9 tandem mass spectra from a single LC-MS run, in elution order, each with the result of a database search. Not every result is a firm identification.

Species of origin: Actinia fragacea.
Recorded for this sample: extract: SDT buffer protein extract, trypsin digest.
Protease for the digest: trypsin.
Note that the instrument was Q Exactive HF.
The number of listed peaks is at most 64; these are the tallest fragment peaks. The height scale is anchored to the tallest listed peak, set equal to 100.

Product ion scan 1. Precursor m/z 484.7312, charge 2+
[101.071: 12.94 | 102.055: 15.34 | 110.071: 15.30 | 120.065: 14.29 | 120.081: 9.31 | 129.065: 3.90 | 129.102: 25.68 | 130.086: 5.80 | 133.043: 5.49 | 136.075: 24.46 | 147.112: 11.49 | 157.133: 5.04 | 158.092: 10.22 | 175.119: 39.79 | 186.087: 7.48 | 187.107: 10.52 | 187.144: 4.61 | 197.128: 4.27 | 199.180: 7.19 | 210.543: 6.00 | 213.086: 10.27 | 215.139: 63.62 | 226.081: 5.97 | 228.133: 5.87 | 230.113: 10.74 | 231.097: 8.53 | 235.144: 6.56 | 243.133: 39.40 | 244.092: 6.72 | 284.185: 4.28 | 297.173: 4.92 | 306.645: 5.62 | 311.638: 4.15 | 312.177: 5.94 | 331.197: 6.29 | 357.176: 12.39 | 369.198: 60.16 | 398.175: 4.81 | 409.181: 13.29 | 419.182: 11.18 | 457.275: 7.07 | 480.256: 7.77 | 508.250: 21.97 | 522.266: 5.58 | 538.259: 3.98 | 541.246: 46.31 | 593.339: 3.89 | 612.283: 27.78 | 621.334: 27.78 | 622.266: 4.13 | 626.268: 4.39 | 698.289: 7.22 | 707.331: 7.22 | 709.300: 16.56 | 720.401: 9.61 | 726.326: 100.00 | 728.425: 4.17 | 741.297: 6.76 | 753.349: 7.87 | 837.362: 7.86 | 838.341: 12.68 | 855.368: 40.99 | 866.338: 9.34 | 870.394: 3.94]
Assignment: IENAGDGHR
Reliability: almost certain, 99%
Fragment ions: 175.119 y1; 312.177 y2; 369.198 y3; 541.246 y5; 612.283 y6; 306.645 y6^2; 726.326 y7; 855.368 y8; 243.133 b2; 357.176 b3; 158.092 y1-NH3; 709.300 y7-NH3; 837.362 y8-H2O; 838.341 y8-NH3; 419.182 y8-H2O^2; 215.139 a2; 101.071 AG-CO internal; 129.065 AG internal; 186.087 NA internal; 226.081 EN-H2O internal; 244.092 EN internal; 102.055 Imm-E; 110.071 Imm-H

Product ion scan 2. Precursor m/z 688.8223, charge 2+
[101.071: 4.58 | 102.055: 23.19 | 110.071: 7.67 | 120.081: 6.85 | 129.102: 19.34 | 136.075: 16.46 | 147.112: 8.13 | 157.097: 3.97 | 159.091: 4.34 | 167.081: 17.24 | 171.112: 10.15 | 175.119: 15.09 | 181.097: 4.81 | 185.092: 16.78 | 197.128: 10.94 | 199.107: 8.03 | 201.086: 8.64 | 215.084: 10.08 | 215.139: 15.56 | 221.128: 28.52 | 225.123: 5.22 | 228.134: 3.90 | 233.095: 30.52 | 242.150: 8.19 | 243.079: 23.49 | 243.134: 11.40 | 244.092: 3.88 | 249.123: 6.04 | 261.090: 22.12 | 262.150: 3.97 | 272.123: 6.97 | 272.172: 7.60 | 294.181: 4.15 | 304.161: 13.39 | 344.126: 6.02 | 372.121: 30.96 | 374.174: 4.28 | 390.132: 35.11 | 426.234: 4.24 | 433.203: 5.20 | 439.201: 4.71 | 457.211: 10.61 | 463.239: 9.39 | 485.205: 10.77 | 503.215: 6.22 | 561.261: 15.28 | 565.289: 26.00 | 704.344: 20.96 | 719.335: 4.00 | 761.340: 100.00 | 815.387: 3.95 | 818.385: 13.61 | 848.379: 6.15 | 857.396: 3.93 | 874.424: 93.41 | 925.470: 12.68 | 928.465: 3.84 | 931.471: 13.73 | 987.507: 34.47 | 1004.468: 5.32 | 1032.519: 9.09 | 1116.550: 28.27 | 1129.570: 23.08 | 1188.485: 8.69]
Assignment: EMEILAEQEER
Reliability: almost certain, 99%
Fragment ions: 175.119 y1; 304.161 y2; 433.203 y3; 561.261 y4; 761.340 y6; 874.424 y7; 987.507 y8; 1116.550 y9; 261.090 b2; 390.132 b3; 503.215 b4; 857.396 y7-NH3; 243.079 b2-H2O; 372.121 b3-H2O; 485.205 b4-H2O; 102.055 a1; 233.095 a2; 201.086 AE internal; 215.139 EI-CO internal; 225.123 EI-H2O internal; 243.134 EI internal; 374.174 MEI internal; 101.071 Imm-Q

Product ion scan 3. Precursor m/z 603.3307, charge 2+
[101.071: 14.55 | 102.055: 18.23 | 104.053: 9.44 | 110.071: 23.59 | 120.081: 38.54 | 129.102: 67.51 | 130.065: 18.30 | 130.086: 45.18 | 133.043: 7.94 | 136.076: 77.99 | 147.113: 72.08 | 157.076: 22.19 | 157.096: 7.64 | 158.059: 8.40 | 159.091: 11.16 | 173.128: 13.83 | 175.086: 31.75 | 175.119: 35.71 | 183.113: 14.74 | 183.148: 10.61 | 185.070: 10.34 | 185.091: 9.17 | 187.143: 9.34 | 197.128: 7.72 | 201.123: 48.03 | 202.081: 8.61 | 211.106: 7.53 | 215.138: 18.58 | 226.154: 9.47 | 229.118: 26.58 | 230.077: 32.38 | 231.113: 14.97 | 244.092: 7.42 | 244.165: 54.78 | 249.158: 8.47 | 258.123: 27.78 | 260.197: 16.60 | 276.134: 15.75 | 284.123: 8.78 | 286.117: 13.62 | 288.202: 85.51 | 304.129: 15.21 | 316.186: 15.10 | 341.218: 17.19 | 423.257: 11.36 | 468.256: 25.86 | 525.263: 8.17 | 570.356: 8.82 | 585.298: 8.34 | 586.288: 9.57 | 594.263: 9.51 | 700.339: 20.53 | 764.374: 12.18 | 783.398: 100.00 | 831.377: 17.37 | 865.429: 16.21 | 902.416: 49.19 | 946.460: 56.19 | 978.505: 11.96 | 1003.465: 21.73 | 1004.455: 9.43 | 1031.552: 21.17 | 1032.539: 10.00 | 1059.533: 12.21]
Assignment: RVPDISDYIK
Reliability: more likely than not, 70%
Fragment ions: 147.113 y1; 260.197 y2; 423.257 y3; 468.256 b4; 783.398 b7; 946.460 b8; 129.102 y1-H2O; 130.086 y1-NH3; 136.076 Imm-Y

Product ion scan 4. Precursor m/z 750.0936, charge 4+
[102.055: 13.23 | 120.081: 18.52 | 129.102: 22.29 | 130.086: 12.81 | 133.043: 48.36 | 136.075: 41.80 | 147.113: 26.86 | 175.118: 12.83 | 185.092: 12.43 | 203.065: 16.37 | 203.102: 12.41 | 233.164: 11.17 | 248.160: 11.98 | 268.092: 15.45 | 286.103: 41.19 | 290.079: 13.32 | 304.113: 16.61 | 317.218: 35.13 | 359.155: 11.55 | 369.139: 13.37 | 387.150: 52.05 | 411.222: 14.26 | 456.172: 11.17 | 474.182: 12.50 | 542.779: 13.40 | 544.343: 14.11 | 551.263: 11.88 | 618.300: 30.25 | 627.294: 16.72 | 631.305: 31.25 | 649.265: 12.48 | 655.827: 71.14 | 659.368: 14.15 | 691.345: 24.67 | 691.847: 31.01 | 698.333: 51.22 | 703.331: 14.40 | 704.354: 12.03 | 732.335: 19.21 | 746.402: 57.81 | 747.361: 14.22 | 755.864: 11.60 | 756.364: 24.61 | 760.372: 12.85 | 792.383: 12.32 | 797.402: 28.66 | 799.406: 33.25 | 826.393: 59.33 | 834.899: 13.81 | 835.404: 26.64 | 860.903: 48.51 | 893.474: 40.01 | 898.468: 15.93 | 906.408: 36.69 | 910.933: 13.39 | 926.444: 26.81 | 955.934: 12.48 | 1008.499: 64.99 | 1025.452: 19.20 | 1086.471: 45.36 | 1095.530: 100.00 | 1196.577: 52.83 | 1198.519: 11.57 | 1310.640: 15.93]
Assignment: SASHEHPAAHPLSTLN(+0.98)C(+57.02)VC(+57.02)EVATDYTK at M+1
Reliability: highly likely, 90%
Fragment ions: 147.113 y1; 248.160 y2; 411.222 y3; 627.294 y5; 698.333 y6; 797.402 y7; 926.444 y8; 1086.471 y9; 649.265 b6; 1025.452 b10; 618.300 b12^2; 826.393 b16^2; 551.263 b16^3; 906.408 b17^2; 955.934 b18^2; 129.102 y1-H2O; 130.086 y1-NH3; 703.331 b14-H2O^2; 102.055 Imm-E; 133.043 Imm-C(cam); 136.075 Imm-Y

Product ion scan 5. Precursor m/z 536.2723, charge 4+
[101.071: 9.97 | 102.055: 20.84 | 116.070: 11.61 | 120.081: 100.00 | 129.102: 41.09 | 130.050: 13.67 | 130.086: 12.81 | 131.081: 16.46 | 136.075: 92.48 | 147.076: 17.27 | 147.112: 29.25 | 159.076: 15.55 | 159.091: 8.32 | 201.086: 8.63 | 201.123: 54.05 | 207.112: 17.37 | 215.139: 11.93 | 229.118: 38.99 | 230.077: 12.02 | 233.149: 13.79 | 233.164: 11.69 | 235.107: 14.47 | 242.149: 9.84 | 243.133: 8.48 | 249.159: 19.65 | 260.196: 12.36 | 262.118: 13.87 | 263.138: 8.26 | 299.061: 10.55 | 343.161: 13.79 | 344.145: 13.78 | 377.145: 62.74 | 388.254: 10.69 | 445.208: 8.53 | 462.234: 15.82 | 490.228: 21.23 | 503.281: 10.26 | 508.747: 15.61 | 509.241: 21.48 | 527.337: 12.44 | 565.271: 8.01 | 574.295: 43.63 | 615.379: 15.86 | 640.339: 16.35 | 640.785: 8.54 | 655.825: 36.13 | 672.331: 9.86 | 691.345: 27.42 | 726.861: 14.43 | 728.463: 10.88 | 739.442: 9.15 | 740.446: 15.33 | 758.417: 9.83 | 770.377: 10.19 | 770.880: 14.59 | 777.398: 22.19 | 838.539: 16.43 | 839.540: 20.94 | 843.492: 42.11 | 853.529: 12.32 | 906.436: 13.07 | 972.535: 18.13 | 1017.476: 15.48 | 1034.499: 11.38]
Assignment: FNDLISAAYIQEHHDQLK
Reliability: almost certain, 99%
Fragment ions: 147.112 y1; 260.196 y2; 388.254 y3; 503.281 y4; 640.339 y5; 777.398 y6; 906.436 y7; 1034.499 y8; 574.295 y9^2; 655.825 y10^2; 691.345 y11^2; 726.861 y12^2; 770.377 y13^2; 262.118 b2; 377.145 b3; 490.228 b4; 129.102 y1-H2O; 130.086 y1-NH3; 445.208 y7-NH3^2; 1017.476 y8-NH3; 508.747 y8-H2O^2; 509.241 y8-NH3^2; 672.331 b6-H2O; 462.234 a4; 131.081 SA-CO internal; 159.076 SA internal; 201.123 IS internal; 207.112 AY-CO internal; 229.118 DL internal; 230.077 ND internal; 235.107 AY internal; 242.149 IQ internal; 343.161 NDL internal; 101.071 Imm-Q; 102.055 Imm-E; 120.081 Imm-F; 136.075 Imm-Y; 770.880 y13^2 13C

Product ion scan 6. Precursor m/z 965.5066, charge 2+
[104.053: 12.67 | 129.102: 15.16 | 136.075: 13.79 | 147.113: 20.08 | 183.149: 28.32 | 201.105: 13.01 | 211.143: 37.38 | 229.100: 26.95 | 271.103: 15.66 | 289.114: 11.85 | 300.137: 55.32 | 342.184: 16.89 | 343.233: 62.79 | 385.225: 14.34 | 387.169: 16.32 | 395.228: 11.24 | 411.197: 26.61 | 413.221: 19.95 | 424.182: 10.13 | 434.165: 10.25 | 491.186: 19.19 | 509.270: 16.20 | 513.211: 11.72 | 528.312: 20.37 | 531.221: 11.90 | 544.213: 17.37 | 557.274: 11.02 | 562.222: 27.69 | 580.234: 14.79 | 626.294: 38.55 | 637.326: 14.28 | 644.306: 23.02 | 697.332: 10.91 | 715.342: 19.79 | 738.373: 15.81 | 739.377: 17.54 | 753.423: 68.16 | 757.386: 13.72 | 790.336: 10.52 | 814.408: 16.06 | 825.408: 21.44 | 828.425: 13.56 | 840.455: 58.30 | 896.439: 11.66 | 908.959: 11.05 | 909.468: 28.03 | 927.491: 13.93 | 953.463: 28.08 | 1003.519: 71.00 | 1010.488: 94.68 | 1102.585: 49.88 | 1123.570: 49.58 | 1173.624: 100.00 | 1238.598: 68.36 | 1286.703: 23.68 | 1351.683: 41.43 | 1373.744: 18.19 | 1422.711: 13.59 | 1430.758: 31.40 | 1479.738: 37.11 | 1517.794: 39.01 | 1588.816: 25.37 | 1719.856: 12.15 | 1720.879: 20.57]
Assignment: IPMASGSIAVYSPQGQPVK
Reliability: more likely than not, 75%
Fragment ions: 147.113 y1; 343.233 y3; 528.312 y5; 753.423 y7; 840.455 y8; 1003.519 y9; 1102.585 y10; 1173.624 y11; 1286.703 y12; 1373.744 y13; 1430.758 y14; 1517.794 y15; 1588.816 y16; 1719.856 y17; 908.959 y18^2; 211.143 b2; 342.184 b3; 413.221 b4; 557.274 b6; 644.306 b7; 757.386 b8; 828.425 b9; 927.491 b10; 129.102 y1-H2O; 626.294 b7-H2O; 739.377 b8-H2O; 183.149 a2; 385.225 a4; 201.105 PM-CO internal; 229.100 PM internal; 300.137 PMA internal; 387.169 PMAS internal; 411.197 PQGQ internal; 531.221 PMASGS internal; 104.053 Imm-M; 136.075 Imm-Y

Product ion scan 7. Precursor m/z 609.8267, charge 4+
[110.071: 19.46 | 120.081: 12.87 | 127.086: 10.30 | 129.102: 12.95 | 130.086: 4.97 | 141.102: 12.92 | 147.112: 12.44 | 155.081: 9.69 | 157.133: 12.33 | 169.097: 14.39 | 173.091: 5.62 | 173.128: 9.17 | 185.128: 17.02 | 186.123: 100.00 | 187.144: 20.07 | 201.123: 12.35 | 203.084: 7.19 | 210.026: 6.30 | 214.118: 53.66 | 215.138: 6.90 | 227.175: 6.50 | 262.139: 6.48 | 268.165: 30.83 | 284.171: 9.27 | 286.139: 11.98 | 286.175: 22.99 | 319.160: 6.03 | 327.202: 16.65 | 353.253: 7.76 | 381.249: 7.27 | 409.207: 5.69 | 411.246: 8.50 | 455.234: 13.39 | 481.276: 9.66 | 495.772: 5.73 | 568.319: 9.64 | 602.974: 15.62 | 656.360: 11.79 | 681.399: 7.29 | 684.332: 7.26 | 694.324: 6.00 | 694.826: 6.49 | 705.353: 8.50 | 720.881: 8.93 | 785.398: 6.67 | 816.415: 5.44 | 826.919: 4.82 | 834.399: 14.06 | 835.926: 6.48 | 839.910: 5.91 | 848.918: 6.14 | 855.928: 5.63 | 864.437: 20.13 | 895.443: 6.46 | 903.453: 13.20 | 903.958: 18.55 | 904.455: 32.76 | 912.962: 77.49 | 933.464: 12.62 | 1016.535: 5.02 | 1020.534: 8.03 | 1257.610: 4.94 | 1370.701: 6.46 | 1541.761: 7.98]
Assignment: NVIATIPGSE(+14.02)EPDRYVLIGNHK
Reliability: more likely than not, 75%
Fragment ions: 147.112 y1; 284.171 y2; 455.234 y4; 568.319 y5; 681.399 y6; 656.360 y11^2; 720.881 y12^2; 835.926 y14^2; 864.437 y15^2; 912.962 y16^2; 214.118 b2; 327.202 b3; 129.102 y1-H2O; 130.086 y1-NH3; 826.919 y14-H2O^2; 855.928 y15-NH3^2; 903.958 y16-H2O^2; 904.455 y16-NH3^2; 481.276 b5-H2O; 186.123 a2; 127.086 PG-CO internal; 155.081 PG internal; 157.133 IA-CO internal; 173.091 AT internal; 185.128 IA internal; 187.144 TI-CO internal; 215.138 TI internal; 227.175 LI internal; 268.165 IPG internal; 286.175 IAT internal; 110.071 Imm-H

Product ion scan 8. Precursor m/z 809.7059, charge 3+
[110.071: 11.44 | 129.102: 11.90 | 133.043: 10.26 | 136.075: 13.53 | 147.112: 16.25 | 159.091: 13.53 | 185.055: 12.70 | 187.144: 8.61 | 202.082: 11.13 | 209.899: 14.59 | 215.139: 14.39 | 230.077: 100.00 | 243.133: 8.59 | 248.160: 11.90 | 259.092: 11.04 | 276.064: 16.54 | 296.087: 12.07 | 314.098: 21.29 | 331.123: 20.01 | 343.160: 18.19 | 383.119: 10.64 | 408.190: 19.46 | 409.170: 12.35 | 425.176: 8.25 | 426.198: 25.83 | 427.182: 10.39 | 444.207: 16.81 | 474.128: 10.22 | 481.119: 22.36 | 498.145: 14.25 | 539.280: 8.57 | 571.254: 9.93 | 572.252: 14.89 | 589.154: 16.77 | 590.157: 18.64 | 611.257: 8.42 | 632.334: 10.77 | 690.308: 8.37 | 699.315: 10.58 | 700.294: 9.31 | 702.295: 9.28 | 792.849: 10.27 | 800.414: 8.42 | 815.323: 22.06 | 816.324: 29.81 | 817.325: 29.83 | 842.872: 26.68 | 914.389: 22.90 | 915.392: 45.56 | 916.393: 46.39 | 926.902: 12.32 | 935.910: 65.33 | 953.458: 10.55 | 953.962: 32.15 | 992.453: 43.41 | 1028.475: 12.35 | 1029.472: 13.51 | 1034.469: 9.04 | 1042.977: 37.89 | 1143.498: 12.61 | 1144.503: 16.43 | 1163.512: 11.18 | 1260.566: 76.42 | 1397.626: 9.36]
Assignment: DNLTLWTADHPSEEADRGETAV
Reliability: highly likely, 90%
Fragment ions: 632.334 y6; 1163.512 y11; 1260.566 y12; 1397.626 y13; 699.315 y13^2; 842.872 y16^2; 935.910 y17^2; 992.453 y18^2; 1042.977 y19^2; 230.077 b2; 343.160 b3; 444.207 b4; 690.308 y13-H2O^2; 926.902 y17-H2O^2; 1034.469 y19-NH3^2; 426.198 b4-H2O; 427.182 b4-NH3; 539.280 b5-H2O; 202.082 a2; 187.144 LT-CO internal; 215.139 LT internal; 259.092 EE internal; 425.176 TADH internal; 110.071 Imm-H; 159.091 Imm-W

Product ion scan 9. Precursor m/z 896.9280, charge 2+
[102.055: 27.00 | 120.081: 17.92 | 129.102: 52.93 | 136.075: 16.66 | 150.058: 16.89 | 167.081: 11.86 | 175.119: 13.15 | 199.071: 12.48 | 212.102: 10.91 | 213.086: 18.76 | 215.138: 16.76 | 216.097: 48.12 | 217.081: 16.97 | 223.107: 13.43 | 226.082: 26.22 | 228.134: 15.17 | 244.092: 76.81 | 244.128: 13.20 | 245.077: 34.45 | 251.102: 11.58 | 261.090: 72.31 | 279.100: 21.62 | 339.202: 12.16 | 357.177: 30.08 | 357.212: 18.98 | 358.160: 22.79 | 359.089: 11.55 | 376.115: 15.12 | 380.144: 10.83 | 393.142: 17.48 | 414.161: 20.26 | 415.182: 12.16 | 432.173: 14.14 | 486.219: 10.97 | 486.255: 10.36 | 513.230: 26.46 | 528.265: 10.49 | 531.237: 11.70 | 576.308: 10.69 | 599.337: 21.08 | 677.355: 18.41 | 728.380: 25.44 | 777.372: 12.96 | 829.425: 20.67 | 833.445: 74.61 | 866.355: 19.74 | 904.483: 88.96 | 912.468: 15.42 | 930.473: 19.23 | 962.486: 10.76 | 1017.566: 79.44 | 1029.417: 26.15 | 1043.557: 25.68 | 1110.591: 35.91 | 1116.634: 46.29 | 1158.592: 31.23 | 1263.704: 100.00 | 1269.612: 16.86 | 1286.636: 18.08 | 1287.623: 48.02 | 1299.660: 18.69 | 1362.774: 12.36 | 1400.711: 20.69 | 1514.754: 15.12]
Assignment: VKEELETTLN(+0.98)ELNEM
Reliability: almost certain, 99%
Fragment ions: 150.058 y1; 279.100 y2; 393.142 y3; 357.212 b3; 486.255 b4; 599.337 b5; 728.380 b6; 829.425 b7; 930.473 b8; 1043.557 b9; 1158.592 b10; 1287.623 b11; 1400.711 b12; 1514.754 b13; 261.090 y2-H2O; 376.115 y3-NH3; 339.202 b3-H2O; 912.468 b8-H2O; 1269.612 b11-H2O; 357.177 ELN internal; 358.160 LN(+0.98)E internal; 486.219 ELNE internal; 102.055 Imm-E